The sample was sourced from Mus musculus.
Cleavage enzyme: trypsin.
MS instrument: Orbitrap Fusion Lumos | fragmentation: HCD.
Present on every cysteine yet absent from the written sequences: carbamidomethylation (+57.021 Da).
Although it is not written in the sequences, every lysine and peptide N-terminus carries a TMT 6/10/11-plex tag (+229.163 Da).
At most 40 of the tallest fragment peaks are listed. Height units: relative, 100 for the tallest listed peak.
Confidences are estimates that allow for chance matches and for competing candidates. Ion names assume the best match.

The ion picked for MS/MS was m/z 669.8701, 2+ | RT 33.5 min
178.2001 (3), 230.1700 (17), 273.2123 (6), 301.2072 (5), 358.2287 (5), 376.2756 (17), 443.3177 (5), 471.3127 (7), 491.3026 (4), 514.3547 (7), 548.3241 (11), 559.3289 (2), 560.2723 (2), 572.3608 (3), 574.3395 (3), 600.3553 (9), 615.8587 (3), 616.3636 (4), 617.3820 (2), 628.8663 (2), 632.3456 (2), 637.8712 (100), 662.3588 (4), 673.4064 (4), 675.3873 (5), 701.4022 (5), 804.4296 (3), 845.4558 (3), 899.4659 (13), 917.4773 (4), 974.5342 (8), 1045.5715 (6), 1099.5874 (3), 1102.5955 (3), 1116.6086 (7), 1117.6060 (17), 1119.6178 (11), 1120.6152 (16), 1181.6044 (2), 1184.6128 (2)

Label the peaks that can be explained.
parent-CH4SO^2+ = 637.8712, y1 = 376.2756, whole tag = 230.1700, b7-CH4SO = 899.4659, b4 = 600.3553, y7-CH4SO = 974.5342, b3 = 471.3127, a1 = 273.2123, y4-CH4SO = 675.3873, b2 = 358.2287, a3 = 443.3177, b1 = 301.2072, b5 = 701.4022, a5 = 673.4064, y2 = 491.3026, y5-CH4SO = 804.4296, y3-CH4SO = 574.3395, a4 = 572.3608

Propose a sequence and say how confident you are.
AGLETM(ox)DK
Reliability: 99%

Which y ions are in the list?
y1 and y2.

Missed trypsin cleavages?
Missed sites: 0.

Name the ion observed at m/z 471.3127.
The signal at m/z 471.3127 corresponds to b3, namely the first 3 residues (AGL), charge 1+.

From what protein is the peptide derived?
Fatty-acid amide hydrolase 1 (Faah, O08914), residues 50 to 57.